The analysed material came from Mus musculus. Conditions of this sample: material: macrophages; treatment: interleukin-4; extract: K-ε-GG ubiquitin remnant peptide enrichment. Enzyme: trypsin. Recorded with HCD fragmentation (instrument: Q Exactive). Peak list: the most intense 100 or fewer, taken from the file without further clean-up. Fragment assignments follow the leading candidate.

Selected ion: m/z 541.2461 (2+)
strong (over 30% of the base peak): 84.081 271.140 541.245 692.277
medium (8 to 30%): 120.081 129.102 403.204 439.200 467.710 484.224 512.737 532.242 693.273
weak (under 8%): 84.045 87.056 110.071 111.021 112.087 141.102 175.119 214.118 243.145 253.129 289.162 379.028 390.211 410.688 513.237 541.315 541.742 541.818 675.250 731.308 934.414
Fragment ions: [(692.277, "y5"), (541.245, "parent++"), (120.081, "imm(F)"), (467.710, "y6++"), (532.242, "y4"), (403.204, "y3"), (934.414, "y6"), (390.211, "b2"), (175.119, "y1"), (289.162, "y2"), (541.742, "parent++ M+1"), (675.250, "y5-NH3"), (84.045, "imm(E-H2O)"), (112.087, "imm(R-NH3)"), (87.056, "imm(N)")]
Match: FK[GG]C[Carbamidomethyl]ENNR
Confidence: confident, 99%
Alternatives: n/a
Formula: C43H68N16O15S | Calculated monoisotopic mass: 1080.4771 Da | Mass error: +0.5 ppm | Share of listed intensity explained: 54% | Protein: Prolow-density lipoprotein receptor-related protein 1 (Lrp1, Q91ZX7) | Protein positions: 901-907 | Taxon: Mus musculus | Neutral mass: 1080.478 Da